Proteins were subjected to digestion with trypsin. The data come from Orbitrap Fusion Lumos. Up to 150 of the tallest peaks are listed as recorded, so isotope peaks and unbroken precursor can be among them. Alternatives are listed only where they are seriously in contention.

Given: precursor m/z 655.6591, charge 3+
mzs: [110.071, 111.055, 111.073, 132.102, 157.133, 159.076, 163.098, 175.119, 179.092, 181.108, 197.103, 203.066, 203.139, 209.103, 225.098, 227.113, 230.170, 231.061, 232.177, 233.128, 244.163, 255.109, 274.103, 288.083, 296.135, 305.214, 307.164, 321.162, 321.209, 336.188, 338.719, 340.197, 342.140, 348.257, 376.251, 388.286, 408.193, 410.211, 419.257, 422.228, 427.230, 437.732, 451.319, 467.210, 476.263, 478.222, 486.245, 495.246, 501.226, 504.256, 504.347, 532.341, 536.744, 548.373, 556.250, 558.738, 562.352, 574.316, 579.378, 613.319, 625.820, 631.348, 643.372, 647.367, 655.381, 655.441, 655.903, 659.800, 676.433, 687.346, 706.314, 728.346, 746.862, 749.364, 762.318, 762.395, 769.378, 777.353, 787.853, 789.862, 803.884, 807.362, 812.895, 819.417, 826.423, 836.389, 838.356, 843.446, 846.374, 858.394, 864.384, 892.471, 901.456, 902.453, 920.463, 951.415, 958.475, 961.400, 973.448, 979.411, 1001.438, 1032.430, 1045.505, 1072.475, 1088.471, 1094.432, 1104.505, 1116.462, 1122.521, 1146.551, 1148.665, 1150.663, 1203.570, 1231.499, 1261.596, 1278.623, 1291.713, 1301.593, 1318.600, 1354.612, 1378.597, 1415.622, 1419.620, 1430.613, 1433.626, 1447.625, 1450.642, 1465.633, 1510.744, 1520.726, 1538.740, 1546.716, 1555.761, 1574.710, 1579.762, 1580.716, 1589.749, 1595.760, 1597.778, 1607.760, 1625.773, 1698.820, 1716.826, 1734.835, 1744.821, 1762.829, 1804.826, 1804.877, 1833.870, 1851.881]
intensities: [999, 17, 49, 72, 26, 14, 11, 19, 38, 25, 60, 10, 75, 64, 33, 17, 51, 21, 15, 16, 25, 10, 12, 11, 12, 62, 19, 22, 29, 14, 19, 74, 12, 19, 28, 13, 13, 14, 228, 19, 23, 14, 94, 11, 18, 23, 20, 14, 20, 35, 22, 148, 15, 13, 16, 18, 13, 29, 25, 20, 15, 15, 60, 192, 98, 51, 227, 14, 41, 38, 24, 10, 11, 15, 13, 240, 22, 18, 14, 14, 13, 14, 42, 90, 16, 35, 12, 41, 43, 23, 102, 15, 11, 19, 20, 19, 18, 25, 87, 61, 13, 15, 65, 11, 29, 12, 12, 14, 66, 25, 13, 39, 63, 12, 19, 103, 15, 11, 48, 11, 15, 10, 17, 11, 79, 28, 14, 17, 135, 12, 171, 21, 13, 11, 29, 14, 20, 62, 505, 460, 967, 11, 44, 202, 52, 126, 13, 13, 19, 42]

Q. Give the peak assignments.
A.
y(2) 203.139
y(3) 340.197
y(4) 427.230
y(6) 687.346
y(7) 843.446
y(7)(2+) 422.228
y(8) 958.475
y(9) 1045.505
y(10) 1146.551
y(11) 1203.570
y(12) 1318.600
y(12)(2+) 659.800
y(13) 1433.626
y(14) 1546.716
b(1) 419.257
b(2) 532.341
b(3) 647.367
b(4) 762.395
b(5) 819.417
b(6) 920.463
b(8) 1122.521
b(9) 1278.623
b(11) 1538.740
b(12) 1625.773
b(13) 1762.829
b(14) 1833.870
y(7)-17 826.423
y(13)-18 1415.622
b(6)-18 902.453
b(8)-18 1104.505
b(9)-17 1261.596
b(11)-18 1520.726
b(12)-18 1607.760
b(13)-18 1744.821
a(2) 504.347
a(6) 892.471
a(11) 1510.744
a(12) 1597.778
a(13) 1734.835
internal-GT 159.076
internal-HA-28 181.108
internal-SH-28 197.103
internal-SD 203.066
internal-HA 209.103
internal-SH 225.098
internal-DD 231.061
internal-DGT 274.103
internal-DDG 288.083
internal-SHA 296.135
internal-RPYS 504.256
internal-PYSHA 556.250
immonium H 110.071
intact tag 305.214
immonium H isotope 111.073

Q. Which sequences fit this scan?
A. (tmtpro)-NIDDGTSDRPYSHAL [0.99]

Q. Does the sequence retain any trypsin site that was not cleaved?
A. No.

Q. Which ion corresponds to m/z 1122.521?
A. The signal at m/z 1122.521 is annotated b(8): the first 8 residues (NIDDGTSD), charge 1+.

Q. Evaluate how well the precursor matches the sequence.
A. The calculated m/z comes out at 655.6593, for an error of -0.3 ppm.

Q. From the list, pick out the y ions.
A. y2, y3, y4, y6, y7, y8, y9, y10, y11, y12, y13 and y14.